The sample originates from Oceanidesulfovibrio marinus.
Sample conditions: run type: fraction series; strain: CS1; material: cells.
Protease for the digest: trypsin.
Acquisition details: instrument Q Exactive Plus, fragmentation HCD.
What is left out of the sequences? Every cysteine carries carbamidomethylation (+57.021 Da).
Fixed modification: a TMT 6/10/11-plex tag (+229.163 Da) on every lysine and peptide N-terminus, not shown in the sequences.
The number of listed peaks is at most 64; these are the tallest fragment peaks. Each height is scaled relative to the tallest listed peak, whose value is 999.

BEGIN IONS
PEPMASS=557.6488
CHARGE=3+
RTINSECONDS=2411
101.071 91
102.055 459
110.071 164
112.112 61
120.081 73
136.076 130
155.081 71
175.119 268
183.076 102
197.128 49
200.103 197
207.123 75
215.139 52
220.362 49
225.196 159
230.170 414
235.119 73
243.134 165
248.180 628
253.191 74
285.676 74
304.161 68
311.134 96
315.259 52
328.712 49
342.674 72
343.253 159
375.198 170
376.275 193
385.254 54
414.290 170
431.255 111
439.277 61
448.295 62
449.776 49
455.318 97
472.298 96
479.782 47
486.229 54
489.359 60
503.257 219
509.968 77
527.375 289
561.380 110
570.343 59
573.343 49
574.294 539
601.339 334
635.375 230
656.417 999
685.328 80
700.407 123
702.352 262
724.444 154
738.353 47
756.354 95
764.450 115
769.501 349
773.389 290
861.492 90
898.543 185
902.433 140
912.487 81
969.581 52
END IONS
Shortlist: {"IALELEAQAQAER": 0.99}
Mods: only the fixed ones | Formula: C69[13C]4H124N19[15N]O24 | Theoretical neutral mass: 1669.9202 Da | Error: +2.6 ppm | Intensity explained: 57% | Bond coverage: 12 of 12 | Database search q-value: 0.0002 | Observed mass: 1669.925 Da | Order not fixed by the main ion series: none
Assignments: 656.417 b4, 574.294 y5, 102.055 Imm-E, 230.170 cleaved tag, 769.501 b5, 773.389 y7, 527.375 b3, 175.119 y1, 702.352 y6, 503.257 y4, 200.103 int. AQ, 898.543 b6, 414.290 b2, 375.198 y3, 243.134 int. LE, 343.253 b1, 902.433 y8, 101.071 Imm-Q, 685.328 y6-17, 342.674 y6-18^2, 304.161 y2, 486.229 y4-17, 315.259 a1, 969.581 b7, 215.139 int. LE-28